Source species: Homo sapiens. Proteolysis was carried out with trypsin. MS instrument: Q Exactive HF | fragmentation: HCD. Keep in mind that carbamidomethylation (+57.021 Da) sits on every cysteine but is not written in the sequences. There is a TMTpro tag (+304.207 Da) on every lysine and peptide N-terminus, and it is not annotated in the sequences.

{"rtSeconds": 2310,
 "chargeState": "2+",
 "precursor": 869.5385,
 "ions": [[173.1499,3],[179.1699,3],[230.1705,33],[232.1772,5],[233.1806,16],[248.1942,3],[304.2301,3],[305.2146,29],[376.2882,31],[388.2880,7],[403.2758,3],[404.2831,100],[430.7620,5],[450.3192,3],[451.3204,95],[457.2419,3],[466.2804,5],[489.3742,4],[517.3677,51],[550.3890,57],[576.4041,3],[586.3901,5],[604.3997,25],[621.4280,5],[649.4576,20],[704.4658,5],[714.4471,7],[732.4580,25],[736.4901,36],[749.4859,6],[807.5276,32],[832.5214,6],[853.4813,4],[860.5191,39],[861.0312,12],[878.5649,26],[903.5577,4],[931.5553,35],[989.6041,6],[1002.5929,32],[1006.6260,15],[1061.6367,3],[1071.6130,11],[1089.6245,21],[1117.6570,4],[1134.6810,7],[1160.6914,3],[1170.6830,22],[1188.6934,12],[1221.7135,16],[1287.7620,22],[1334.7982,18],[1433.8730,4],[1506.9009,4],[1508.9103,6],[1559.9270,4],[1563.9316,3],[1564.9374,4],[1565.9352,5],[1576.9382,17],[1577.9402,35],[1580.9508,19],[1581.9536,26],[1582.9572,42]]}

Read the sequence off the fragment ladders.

Neutral precursor mass: 1737.062 Da, from m/z 869.5385 at charge 2+.

From the C-terminus, the y series, with water plus one proton (19.018) as its origin:
y1 451.3204: +432.3026 = K(+304.21)
y2 550.3890: +99.0686 = V
y3 649.4576: +99.0686 = V
y4 736.4901: +87.0325 = S
y5 807.5276: +71.0375 = A
y6 878.5649: +71.0373 = A
y7 1006.6260: +128.0611 = Q
y8 1134.6810: +128.0550 = Q
y9 1221.7135: +87.0325 = S
y10 1334.7982: +113.0847 = L/I
Difference between MH+ and the last y ion: 403.27 = V with the terminal +304.21

For the b series, read from the N-terminus and start from a proton (1.007):
b1 404.2831: +403.2758 = V with the terminal +304.21
b2 517.3677: +113.0846 = L/I
b3 604.3997: +87.0320 = S
b4 732.4580: +128.0583 = Q
b5 860.5191: +128.0611 = Q
b6 931.5553: +71.0362 = A
b7 1002.5929: +71.0376 = A
b8 1089.6245: +87.0316 = S
b9 1188.6934: +99.0689 = V
b10 1287.7620: +99.0686 = V
From the final b ion to the full peptide (MH+, water subtracted): 432.30 = K(+304.21)

The peptide VLSQQAASVVK is the match, with a theoretical mass of 1737.065 Da. Telling L from I takes more than these masses.

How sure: 0.99
Interpreted peaks: 404.2831 = b1; 451.3204 = y1; 550.3890 = y2; 517.3677 = b2; 860.5191 = b5; 736.4901 = y4; 931.5553 = b6; 1002.5929 = b7; 807.5276 = y5; 376.2882 = a1; 305.2146 = intact tag; 878.5649 = y6; 732.4580 = b4; 604.3997 = b3; 1170.6830 = b9-H2O; 1287.7620 = b10; 1089.6245 = b8; 649.4576 = y3; 1334.7982 = y10; 1221.7135 = y9; 1006.6260 = y7; 861.0312 = precursor-NH3²⁺; 1188.6934 = b9; 1071.6130 = b8-H2O; 714.4471 = b4-H2O; 1134.6810 = y8; 832.5214 = a5; 989.6041 = y7-NH3; 704.4658 = a4; 586.3901 = b3-H2O; 1117.6570 = y8-NH3; 489.3742 = a2; 903.5577 = a6; 1160.6914 = a9; 576.4041 = a3; 457.2419 = internal-LSQQ